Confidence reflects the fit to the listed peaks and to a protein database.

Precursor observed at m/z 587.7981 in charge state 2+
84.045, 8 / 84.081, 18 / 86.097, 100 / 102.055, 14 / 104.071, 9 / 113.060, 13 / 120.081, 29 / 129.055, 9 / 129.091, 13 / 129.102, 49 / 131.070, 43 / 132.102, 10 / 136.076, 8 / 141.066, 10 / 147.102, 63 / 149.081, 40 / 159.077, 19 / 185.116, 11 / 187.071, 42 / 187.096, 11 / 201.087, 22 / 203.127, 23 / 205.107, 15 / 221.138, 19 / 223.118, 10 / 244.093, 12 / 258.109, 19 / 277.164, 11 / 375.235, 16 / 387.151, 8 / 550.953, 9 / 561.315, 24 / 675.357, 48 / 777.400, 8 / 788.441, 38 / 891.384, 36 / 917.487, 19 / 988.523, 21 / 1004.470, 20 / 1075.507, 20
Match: GEAELNWSRL (prob. 0.99)
Modifications: none
Chemical formula: C51H79N15O17
Calculated mass: 1173.5778 Da
Intensity explained: 42%
Backbone bonds with an ion: 7 of 9
Protein: Leucine-rich repeat-containing protein 58 (LRRC58, Q96CX6)
Position in protein: 12-21
Organism: Homo sapiens
Order taken from the database: G1-E2, S8-R9
Ions assigned: y1 at 132.102 | y3 at 375.235 | y4 at 561.315 | y5 at 675.357 | y6 at 788.441 | y7 at 917.487 | y8 at 988.523 | b2 at 187.071 | b3 at 258.109 | b4 at 387.151 | a2 at 159.077 | immonium E-H2O at 84.045 | immonium L/I at 86.097 | immonium E at 102.055

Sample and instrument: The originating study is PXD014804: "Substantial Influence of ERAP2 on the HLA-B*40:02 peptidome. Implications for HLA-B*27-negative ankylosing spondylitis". This one is from Homo sapiens. No protease was added before measurement. MS2 spectra: HCD, acquired on Q Exactive.